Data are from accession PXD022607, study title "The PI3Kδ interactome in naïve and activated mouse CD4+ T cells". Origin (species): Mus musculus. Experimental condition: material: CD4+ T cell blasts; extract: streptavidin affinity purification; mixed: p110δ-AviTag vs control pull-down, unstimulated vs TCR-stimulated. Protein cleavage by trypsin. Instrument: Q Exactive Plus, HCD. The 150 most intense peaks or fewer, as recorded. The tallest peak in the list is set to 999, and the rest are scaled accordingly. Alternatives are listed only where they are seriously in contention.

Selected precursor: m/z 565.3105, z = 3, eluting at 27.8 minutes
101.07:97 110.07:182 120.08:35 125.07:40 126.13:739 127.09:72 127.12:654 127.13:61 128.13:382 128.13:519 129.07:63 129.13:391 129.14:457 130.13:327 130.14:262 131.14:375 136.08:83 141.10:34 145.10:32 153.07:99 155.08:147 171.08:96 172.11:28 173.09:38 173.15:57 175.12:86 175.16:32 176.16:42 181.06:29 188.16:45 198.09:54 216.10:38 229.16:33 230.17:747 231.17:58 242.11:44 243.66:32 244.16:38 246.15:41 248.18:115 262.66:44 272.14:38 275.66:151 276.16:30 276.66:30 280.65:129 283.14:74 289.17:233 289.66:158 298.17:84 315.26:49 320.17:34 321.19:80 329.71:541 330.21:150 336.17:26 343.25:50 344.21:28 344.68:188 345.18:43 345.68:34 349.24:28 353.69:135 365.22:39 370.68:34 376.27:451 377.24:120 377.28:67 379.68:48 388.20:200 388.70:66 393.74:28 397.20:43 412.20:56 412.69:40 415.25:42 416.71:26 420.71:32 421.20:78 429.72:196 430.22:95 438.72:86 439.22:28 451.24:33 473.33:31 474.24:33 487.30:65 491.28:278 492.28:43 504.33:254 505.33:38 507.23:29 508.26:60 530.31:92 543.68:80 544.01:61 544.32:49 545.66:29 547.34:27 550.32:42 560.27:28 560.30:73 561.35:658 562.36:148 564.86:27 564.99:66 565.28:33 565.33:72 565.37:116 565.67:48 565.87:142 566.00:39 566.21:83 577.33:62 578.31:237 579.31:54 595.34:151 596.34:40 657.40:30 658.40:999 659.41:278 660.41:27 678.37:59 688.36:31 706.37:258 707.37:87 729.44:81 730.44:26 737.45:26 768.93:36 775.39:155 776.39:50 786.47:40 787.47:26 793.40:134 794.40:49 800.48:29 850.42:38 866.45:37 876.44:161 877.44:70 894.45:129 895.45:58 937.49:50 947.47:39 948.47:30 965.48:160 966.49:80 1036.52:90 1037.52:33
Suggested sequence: (+229.16)-FNSQSTAAPGQK(+229.16) (confidence 0.99)
Mods: a TMT 6/10/11-plex tag on the N-terminus and a TMT 6/10/11-plex tag on K12
Elemental formula: C68[13C]8H122N18[15N]2O23
Mass error: -6.1 ppm
Explained intensity: 69%
Bond coverage: 11 of 11
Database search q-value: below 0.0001
Source protein: Aurora kinase B (Aurkb, O70126)
Measured neutral mass: 1692.910 Da
Order not fixed by the main ion series: none
Ions assigned:
m/z 101.07: imm Q
m/z 120.08: imm F
m/z 126.13: reporter
m/z 127.09: int. PG-CO
m/z 127.12: reporter
m/z 127.13: reporter
m/z 128.13: reporter
m/z 128.13: reporter
m/z 129.13: reporter
m/z 129.14: reporter
m/z 130.13: reporter
m/z 130.14: reporter
m/z 131.14: reporter
m/z 145.10: int. TA-CO
m/z 155.08: int. PG
m/z 173.09: int. TA
m/z 198.09: int. SQ-H2O
m/z 216.10: int. SQ
m/z 230.17: cleaved tag
m/z 231.17: cleaved tag 13C
m/z 244.16: y2-NH3++
m/z 283.14: int. PGQ
m/z 321.19: y4-NH3++
m/z 329.71: y4++
m/z 330.21: y4++ 13C
m/z 349.24: a1
m/z 365.22: y5++
m/z 376.27: y1
m/z 377.24: b1
m/z 377.28: y1 13C
m/z 487.30: y2-NH3
m/z 491.28: b2
m/z 492.28: b2 13C
m/z 504.33: y2
m/z 505.33: y2 13C
m/z 544.32: y3-NH3
m/z 550.32: a3
m/z 560.30: b3-H2O
m/z 561.35: y3
m/z 562.36: y3 13C
m/z 578.31: b3
m/z 579.31: b3 13C
m/z 658.40: y4
m/z 659.41: y4 13C
m/z 660.41: y4 13C2
m/z 678.37: a4
m/z 688.36: b4-H2O
m/z 706.37: b4
m/z 707.37: b4 13C
m/z 729.44: y5
m/z 730.44: y5 13C
m/z 775.39: b5-H2O
m/z 776.39: b5-H2O 13C
m/z 793.40: b5
m/z 794.40: b5 13C
m/z 800.48: y6
m/z 866.45: a6
m/z 876.44: b6-H2O
m/z 877.44: b6-H2O 13C
m/z 894.45: b6
m/z 895.45: b6 13C
m/z 937.49: a7
m/z 947.47: b7-H2O
m/z 965.48: b7
m/z 966.49: b7 13C
m/z 1036.52: b8
m/z 1037.52: b8 13C